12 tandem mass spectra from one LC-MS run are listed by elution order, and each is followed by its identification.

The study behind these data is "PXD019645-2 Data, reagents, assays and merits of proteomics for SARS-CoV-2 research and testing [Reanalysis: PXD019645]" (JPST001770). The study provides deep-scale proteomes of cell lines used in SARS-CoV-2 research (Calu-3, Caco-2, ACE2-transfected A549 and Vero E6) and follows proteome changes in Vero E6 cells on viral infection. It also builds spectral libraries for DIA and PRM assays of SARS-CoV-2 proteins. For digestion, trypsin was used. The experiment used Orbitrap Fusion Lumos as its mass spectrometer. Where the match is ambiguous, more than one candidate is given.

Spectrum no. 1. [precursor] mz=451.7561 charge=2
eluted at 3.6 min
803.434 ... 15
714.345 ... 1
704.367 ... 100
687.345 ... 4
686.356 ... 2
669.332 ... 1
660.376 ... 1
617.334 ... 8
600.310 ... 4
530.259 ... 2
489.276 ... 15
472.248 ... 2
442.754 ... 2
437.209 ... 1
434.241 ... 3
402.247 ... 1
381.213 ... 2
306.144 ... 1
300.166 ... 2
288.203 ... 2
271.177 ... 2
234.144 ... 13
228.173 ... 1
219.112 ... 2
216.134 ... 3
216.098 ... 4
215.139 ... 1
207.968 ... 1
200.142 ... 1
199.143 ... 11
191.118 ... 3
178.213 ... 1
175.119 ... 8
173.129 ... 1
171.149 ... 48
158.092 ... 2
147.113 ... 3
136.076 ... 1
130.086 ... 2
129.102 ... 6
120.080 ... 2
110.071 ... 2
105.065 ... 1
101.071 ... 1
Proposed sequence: VVSQSNLR 0.99
Peak labels:
ion	m/z
y6	704.367
a2	171.149
y4	489.276
y7	803.434
b2	199.143
y5	617.334
y1	175.119
y6-NH3	687.345
y5-NH3	600.310
int SQ	216.098
y6-H2O	686.356
y2	288.203
y4-NH3	472.248
precursor-H2O++	442.754
y2-NH3	271.177
y1-NH3	158.092
y5-H2O++	300.166
y3	402.247
immonium Q	101.071

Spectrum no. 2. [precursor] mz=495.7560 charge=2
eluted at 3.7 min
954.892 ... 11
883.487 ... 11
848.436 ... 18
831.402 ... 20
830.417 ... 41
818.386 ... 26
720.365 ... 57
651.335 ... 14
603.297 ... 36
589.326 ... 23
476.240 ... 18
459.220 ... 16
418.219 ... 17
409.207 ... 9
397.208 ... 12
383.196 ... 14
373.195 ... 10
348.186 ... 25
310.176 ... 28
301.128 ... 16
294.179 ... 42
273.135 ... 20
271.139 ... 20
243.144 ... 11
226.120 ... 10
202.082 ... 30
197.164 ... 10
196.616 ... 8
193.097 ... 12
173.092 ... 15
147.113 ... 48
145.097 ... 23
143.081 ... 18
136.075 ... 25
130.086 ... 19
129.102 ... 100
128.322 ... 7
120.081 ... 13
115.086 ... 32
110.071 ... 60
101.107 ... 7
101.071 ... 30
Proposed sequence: AAQMLQSNK 0.99
Peak labels:
ion	m/z
y1-H2O	129.102
y6	720.365
y1	147.113
y7-H2O	830.417
a2	115.086
immonium Q	101.071
y3	348.186
y5	589.326
b3	271.139
y7-NH3	831.402
y1-NH3	130.086
y4	476.240
b2	143.081
y4-NH3	459.220
a3	243.144
immonium K	101.107

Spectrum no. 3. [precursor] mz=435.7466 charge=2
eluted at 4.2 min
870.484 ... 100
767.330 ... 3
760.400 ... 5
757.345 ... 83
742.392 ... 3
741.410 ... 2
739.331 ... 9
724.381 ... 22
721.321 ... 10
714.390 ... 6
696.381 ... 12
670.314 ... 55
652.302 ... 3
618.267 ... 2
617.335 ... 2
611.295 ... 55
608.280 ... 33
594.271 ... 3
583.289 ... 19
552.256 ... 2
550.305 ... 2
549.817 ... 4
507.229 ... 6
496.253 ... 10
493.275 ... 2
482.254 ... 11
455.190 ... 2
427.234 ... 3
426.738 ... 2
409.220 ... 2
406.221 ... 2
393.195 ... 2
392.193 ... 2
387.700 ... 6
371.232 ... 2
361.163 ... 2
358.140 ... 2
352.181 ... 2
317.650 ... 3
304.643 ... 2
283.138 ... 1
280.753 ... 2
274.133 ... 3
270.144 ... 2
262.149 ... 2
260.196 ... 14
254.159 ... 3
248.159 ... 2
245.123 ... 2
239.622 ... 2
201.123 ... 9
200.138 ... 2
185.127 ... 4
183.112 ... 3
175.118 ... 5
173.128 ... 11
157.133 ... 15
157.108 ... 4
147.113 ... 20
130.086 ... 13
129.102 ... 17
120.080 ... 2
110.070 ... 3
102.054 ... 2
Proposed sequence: RPPMELK 0.98
Peak labels:
ion	m/z
precursor	870.484
b5	611.295
b6	724.381
y1	147.113
y1-H2O	129.102
y2	260.196
y1-NH3	130.086
y6-H2O	696.381
b4	482.254
y6	714.390
precursor-NH3++	427.234
b2	254.159
b5-NH3	594.271
y3-H2O	371.232
precursor-H2O++	426.738
immonium E	102.054
y5	617.335
int PME	358.140

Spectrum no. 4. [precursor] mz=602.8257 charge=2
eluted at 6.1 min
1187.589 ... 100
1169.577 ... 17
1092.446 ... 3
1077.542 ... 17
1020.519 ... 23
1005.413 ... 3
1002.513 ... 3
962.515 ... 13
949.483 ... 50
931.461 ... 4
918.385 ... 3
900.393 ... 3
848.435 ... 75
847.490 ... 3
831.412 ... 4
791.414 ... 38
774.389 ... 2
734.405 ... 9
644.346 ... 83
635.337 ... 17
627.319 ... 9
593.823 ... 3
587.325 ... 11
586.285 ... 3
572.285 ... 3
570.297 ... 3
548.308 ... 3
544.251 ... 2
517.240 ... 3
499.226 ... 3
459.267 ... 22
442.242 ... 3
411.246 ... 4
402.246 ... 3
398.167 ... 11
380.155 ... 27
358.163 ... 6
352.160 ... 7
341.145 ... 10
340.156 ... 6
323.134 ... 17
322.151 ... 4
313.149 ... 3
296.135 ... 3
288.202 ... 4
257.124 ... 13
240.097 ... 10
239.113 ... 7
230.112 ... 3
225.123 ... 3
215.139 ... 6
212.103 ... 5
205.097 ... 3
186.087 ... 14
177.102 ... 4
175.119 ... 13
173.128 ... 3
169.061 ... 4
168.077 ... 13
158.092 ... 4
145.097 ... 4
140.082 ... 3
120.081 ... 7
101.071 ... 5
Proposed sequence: ELDLVSHHVR 0.90
Peak labels:
ion	m/z
y5	635.337
y1	175.119
y8	962.515
y6	734.405
a2	215.139
b3	358.163
y1-NH3	158.092
b8	931.461
y3	411.246
y4	548.308
y7	847.490
b2-H2O	225.123
precursor-H2O++	593.823

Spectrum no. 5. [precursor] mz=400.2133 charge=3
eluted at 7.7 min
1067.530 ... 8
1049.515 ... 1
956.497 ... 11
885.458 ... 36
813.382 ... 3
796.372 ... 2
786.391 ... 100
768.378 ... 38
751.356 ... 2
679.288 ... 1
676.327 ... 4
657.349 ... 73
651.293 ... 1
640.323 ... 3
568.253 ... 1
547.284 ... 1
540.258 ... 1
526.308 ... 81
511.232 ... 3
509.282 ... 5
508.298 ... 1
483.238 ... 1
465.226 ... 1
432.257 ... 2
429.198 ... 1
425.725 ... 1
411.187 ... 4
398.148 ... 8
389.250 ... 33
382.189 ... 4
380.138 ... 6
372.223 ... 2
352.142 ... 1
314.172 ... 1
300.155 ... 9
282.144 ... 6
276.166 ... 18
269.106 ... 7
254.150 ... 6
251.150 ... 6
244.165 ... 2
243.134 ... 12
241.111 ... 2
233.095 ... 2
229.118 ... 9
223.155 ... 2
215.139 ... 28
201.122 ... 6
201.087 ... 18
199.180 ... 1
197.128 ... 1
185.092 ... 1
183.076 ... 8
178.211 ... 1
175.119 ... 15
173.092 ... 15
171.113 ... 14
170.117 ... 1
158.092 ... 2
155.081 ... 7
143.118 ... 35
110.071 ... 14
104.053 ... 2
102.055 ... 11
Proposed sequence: IEAVEMHLTR 0.99
Peak labels:
ion	m/z
y6	786.391
y4	526.308
y5	657.349
y6-H2O	768.378
y7	885.458
int AV-CO	143.118
y3	389.250
a2	215.139
y2	276.166
int EA	201.087
y1	175.119
int EA-CO	173.092
immonium H	110.071
int AV	171.113
b2	243.134
y8	956.497
immonium E	102.055
int VE	229.118
int EAV	300.155
y9-H2O	1067.530
int EMH	398.148
int EA-H2O	183.076
int MH	269.106
int EAV-H2O	282.144
int HL	251.150
int EMH-H2O	380.138
int VE-CO	201.122
y4-NH3	509.282
int MHL	382.189
int EMHL	511.232
y5-NH3	640.323
immonium M	104.053
int HL-CO	223.155
y3-NH3	372.223
y1-NH3	158.092
int MH-CO	241.111
int MHLT	483.238
int EAVE	429.198
b3	314.172
y4-H2O	508.298

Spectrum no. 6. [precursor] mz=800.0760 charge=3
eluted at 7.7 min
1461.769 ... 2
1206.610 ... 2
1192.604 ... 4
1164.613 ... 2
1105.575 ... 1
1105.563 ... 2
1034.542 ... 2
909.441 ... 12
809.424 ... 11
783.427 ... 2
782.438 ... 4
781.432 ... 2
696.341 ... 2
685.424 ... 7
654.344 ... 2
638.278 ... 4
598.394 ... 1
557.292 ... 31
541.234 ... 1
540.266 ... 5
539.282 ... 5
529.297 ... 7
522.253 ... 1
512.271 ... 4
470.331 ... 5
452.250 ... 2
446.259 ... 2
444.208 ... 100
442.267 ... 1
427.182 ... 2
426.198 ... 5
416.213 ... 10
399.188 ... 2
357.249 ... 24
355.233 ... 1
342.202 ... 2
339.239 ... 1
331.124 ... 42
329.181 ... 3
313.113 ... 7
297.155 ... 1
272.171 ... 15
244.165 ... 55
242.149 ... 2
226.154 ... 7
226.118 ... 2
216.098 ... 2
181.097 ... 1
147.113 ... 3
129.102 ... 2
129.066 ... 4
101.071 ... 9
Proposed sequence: RPEAGGGALPQASPTVPPPGSSDPR 0.90
Peak labels:
ion	m/z
y2	272.171
y9	909.441
b9	809.424
immonium Q	101.071
b13	1192.604
y12	1206.610
a9	781.432
b11	1034.542
b8	696.341
a13	1164.613
b12	1105.575

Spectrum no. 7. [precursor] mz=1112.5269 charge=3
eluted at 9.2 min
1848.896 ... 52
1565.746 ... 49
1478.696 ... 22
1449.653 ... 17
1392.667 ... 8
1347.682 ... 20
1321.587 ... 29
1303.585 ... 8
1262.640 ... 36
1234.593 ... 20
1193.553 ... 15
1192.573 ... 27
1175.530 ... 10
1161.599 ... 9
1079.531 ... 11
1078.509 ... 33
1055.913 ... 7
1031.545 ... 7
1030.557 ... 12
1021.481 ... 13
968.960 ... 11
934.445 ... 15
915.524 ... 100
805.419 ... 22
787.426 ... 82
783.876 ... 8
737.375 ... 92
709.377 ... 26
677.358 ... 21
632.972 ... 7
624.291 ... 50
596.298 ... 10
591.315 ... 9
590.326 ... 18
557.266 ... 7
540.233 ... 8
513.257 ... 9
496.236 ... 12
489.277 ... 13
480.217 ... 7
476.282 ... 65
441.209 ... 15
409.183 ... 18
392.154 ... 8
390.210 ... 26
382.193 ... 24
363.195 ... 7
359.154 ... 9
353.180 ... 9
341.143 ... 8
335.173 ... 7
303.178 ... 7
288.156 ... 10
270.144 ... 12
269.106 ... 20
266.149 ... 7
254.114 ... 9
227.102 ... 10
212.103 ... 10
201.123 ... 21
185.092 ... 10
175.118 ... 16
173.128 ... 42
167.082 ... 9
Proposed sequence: MHLGGQIPNGGTALPEGGGAAQENGSEQSTVSGAR 0.99
Peak labels:
ion	m/z
b7	737.375
b6	624.291
y11	1078.509
y13	1321.587
y4	390.210
a7	709.377
b3	382.193
y8	805.419
y7	677.358
b13	1234.593
b14	1347.682
b2	269.106
y6	590.326
y14	1449.653
y1	175.118
y5	489.277
y10	1021.481
int STV-H2O	270.144
b5	496.236
int STV	288.156
a6	596.298
y12-NH3	1175.530
y13-H2O	1303.585
int PEGG	341.143
y3	303.178

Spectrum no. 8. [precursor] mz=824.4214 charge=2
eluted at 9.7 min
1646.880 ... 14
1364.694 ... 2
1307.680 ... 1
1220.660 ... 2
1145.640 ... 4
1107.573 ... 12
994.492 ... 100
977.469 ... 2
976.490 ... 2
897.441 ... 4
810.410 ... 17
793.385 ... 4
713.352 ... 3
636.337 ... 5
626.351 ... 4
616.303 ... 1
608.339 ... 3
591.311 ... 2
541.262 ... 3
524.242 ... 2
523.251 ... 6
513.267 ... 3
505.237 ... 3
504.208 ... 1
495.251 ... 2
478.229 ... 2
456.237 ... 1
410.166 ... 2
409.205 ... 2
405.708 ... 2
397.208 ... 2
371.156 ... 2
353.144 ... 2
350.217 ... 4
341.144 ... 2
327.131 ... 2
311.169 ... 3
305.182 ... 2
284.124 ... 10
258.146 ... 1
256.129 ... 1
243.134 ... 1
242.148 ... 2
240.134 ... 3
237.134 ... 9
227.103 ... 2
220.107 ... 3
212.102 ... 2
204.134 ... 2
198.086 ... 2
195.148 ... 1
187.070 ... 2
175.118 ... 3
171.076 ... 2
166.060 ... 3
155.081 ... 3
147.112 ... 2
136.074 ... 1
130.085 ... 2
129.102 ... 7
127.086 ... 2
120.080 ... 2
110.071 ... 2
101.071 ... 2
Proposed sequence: GPEGSLLPSPPPSQER 0.99
Peak labels:
ion	m/z
y9	994.492
y7	810.410
y10	1107.573
b3	284.124
b6-H2O	523.251
b7-H2O	636.337
y8	897.441
y7-NH3	793.385
y6	713.352
b6	541.262
b2	155.081
a6	513.267
y1	175.118
int GSL-H2O	240.134
int PE	227.103
y11	1220.660
y13	1364.694
a2	127.086
y9-NH3	977.469
immonium Q	101.071
b4	341.144
int PEGS	371.156
int EG	187.070
y9-H2O	976.490
b5-H2O	410.166
y5	616.303
a3	256.129
y12	1307.680
int GSL	258.146

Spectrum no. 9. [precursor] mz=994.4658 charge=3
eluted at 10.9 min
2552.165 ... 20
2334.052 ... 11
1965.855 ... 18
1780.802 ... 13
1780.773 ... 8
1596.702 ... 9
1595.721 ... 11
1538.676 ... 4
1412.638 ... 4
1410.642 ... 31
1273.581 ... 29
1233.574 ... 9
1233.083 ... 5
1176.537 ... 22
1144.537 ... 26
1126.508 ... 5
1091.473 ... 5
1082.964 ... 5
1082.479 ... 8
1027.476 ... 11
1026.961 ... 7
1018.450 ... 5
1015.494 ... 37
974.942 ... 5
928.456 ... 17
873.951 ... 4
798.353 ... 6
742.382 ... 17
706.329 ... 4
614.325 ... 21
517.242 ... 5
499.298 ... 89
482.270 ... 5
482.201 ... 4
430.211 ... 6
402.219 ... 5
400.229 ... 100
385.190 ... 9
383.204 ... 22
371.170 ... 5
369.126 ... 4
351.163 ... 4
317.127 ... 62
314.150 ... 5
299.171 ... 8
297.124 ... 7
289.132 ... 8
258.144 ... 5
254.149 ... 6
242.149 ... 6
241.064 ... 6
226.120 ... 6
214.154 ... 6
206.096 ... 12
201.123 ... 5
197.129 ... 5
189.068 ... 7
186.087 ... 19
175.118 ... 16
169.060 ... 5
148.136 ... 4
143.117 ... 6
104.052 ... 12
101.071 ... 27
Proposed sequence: MGQLSLGLESGQGQGQHEESWQDVPQR 0.99
Peak labels:
ion	m/z
y3	400.229
y4	499.298
b3	317.127
y8	1015.494
y11	1410.642
y10	1273.581
immonium Q	101.071
y9	1144.537
y21++	1176.537
y3-NH3	383.204
y5	614.325
y23	2552.165
int GQ	186.087
y17	1965.855
y7	928.456
y6	742.382
y1	175.118
y15	1780.802
immonium M	104.052
b20++	1027.476
y21-H2O	2334.052
y13	1595.721
y19-H2O++	1082.479
a3	289.132
int GQL	299.171
b2	189.068
y18++	1026.961
int QL-CO	214.154
b4	430.211
int PQ	226.120
y13++	798.353
int QL	242.149
a4	402.219
y19++	1091.473
y22++	1233.083
int SLG	258.144
int VP	197.129
y19-NH3++	1082.964
y9-H2O	1126.508
b19-H2O++	974.942
b5	517.242
int LS	201.123
b20-H2O++	1018.450
y4-NH3	482.270
y12	1538.676

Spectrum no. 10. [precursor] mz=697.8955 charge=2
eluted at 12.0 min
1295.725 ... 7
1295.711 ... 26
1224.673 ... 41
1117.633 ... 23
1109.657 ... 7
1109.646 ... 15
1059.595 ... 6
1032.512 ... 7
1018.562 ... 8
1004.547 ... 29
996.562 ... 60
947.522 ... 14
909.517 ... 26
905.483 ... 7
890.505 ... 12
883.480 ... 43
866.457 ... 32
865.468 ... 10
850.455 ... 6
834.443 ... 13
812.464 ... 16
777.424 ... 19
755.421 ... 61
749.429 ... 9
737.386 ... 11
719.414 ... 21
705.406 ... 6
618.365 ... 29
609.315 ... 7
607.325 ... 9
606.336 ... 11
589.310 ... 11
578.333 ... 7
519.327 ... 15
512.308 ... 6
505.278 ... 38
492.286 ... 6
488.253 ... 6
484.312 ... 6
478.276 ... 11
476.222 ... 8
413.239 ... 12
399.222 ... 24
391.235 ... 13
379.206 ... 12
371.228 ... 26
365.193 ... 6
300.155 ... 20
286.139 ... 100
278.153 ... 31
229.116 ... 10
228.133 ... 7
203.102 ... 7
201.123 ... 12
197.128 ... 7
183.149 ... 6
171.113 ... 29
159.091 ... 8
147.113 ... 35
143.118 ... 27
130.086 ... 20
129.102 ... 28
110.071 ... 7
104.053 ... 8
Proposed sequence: VADLLQHINLMK 0.99
Peak labels:
ion	m/z
b3	286.139
y6	755.421
y8	996.562
y7	883.480
y10	1224.673
y4	505.278
y1	147.113
y7-NH3	866.457
y2	278.153
b2	171.113
y5	618.365
b9	1004.547
y1-H2O	129.102
a2	143.118
a4	371.228
y11	1295.711
b4	399.222
b10	1117.633
y1-NH3	130.086
int ADL	300.155
b7	777.424
y9	1109.646
y3	391.235
int ADLL	413.239
b8	890.505
int DL-CO	201.123
int LQH	379.206
int HINL	478.276
int DL	229.116
a7	749.429
immonium M	104.053
immonium H	110.071
int IN	228.133
b5	512.308
y4-NH3	488.253
int HIN	365.193
a5	484.312

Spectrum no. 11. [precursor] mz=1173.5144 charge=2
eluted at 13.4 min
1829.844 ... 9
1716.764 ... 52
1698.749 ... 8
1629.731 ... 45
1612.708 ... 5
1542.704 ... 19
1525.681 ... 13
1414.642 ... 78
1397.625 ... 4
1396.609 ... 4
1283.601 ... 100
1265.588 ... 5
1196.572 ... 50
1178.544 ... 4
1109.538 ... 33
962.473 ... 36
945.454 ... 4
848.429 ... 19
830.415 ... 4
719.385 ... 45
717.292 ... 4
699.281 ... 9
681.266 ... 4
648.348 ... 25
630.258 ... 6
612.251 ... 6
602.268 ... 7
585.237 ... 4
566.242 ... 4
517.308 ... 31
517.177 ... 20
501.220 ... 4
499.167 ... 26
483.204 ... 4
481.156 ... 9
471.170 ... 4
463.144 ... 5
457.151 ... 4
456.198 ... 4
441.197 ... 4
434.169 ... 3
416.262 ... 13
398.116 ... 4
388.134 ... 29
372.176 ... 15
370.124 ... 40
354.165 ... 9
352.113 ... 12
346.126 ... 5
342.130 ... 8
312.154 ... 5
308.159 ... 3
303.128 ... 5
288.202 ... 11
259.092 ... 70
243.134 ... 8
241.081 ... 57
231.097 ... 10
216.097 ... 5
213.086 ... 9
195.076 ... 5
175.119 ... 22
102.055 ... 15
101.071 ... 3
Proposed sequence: EEEELSSQMSSFNEAMTQIR 0.99
Peak labels:
ion	m/z
y11	1283.601
y12	1414.642
b2	259.092
b2-H2O	241.081
y15	1716.764
y10	1196.572
y14	1629.731
y6	719.385
b3-H2O	370.124
y8	962.473
y9	1109.538
y4	517.308
b3	388.134
b4-H2O	499.167
y5	648.348
y1	175.119
b4	517.177
y7	848.429
y13	1542.704
a1	102.055
int EEL	372.176
y13-NH3	1525.681
y3	416.262
y2	288.202
a2	231.097
int EEL-H2O	354.165
b6-H2O	699.281
y16	1829.844
y15-H2O	1698.749
int EL	243.134
a5	602.268
b5	630.258
b5-H2O	612.251
int SQ	216.097
y11-H2O	1265.588
int SSQ	303.128
y14-NH3	1612.708
b6	717.292
y7-H2O	830.415
y12-NH3	1397.625
int EEEL	501.220
immonium Q	101.071
int SSQM	434.169

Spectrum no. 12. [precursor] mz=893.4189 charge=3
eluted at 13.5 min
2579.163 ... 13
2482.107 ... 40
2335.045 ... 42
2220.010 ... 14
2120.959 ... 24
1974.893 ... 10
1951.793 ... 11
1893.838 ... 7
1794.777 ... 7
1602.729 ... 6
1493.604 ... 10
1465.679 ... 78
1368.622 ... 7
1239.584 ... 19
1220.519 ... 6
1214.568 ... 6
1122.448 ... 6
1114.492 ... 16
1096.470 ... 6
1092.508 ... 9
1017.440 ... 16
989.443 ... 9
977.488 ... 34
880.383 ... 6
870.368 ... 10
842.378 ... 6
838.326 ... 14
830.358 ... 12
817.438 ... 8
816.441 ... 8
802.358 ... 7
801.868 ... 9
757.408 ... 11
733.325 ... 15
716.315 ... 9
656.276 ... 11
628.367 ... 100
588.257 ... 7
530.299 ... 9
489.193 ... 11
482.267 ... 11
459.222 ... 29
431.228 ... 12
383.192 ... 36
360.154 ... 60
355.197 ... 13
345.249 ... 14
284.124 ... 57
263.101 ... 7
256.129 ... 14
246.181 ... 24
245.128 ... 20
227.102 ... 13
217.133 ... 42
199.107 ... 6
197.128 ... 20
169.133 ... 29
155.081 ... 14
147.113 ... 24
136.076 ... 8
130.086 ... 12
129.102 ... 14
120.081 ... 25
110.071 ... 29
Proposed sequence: VPFDVEQNFHPEFDGYEPGEVVK 0.99
Peak labels:
ion	m/z
y6	628.367
y13	1465.679
int PFD	360.154
int EPG	284.124
y20	2335.045
int PF-CO	217.133
y21	2482.107
int PGEV	383.192
y9	977.488
immonium H	110.071
b4	459.222
a2	169.133
immonium F	120.081
y2	246.181
y18	2120.959
y1	147.113
int PF	245.128
b2	197.128
y11	1239.584
y3	345.249
y1-H2O	129.102
y19	2220.010
int PG	155.081
y22	2579.163
int PE	227.102
y1-NH3	130.086
a4	431.228
int PEFD	489.193
y7	757.408
y17-NH3	1974.893
y14++	801.868
y10	1092.508
immonium Y	136.076
y12	1368.622
int FD	263.101
int PE-CO	199.107
y14	1602.729
b14-H2O++	842.378